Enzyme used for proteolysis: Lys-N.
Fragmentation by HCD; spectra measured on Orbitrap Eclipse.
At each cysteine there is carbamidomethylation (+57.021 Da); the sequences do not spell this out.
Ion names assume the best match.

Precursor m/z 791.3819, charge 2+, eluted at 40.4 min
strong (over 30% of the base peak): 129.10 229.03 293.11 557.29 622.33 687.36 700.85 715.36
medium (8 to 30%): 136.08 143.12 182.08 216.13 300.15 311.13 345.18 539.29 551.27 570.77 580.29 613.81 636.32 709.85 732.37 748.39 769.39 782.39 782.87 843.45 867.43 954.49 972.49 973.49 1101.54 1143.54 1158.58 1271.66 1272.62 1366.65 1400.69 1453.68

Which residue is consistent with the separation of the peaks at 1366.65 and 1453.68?
The gap is 87.03, which matches serine (S), residue mass 87.03.

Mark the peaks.
y1 182.08, y2 311.13, y7 867.43, y11 1366.65, y12 1453.68, b2 216.13, b3 345.18, b6 715.36, b7 843.45, b8 972.49, b9 1101.54, b9++ 551.27, b10 1158.58, b11 1271.66, b11++ 636.32, b12 1400.69, b12++ 700.85, y2-H2O 293.11, b8-H2O 954.49, b10-H2O++ 570.77, parent-H2O++ 782.39, parent-NH3++ 782.87, int. EGI 300.15, Imm-Y 136.08

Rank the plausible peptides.
1. KSEEQLKEEGIEY (near certain)